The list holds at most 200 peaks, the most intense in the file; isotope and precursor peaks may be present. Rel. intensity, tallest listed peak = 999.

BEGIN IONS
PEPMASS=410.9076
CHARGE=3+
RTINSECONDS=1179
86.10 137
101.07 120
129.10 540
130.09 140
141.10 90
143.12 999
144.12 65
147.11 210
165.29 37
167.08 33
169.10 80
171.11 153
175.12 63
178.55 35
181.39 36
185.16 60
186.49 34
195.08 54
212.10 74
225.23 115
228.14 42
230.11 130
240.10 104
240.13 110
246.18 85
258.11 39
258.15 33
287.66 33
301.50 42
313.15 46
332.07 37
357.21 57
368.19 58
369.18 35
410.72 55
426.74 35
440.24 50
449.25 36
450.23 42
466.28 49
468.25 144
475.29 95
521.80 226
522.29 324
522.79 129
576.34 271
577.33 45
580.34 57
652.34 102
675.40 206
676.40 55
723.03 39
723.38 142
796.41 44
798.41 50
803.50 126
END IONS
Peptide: AVQEKVTTQVK, probability 0.99
Modifications: none; Elemental formula: C53H95N15O18; Calculated mass: 1229.6980 Da; Mass error: +2.4 ppm; Intensity explained: 69%; Cleavages seen: 8 of 10; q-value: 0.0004
Peaks accounted for: 101.07 = immonium Q | 129.10 = y1-H2O+ | 130.09 = y1-NH3+ | 143.12 = a2+ | 144.12 = a2+ isotope | 147.11 = y1+ | 171.11 = b2+ | 212.10 = int(TQ-H2O) | 228.14 = int(VQ) | 230.11 = int(TQ) | 240.10 = int(QE-H2O) | 240.13 = int(EK-H2O) | 246.18 = y2+ | 258.11 = int(QE) | 258.15 = int(EK) | 357.21 = y3-NH3+ | 475.29 = y4+ | 521.80 = y9-H2O++ | 522.29 = y9-NH3++ | 576.34 = y5+ | 577.33 = y5+ isotope | 580.34 = y10++ | 675.40 = y6+ | 676.40 = y6+ isotope | 803.50 = y7+

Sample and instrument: The sample analysed here came from Streptomyces peucetius subsp. caesius. Protein cleavage by trypsin. Acquisition: HCD on Q Exactive HF.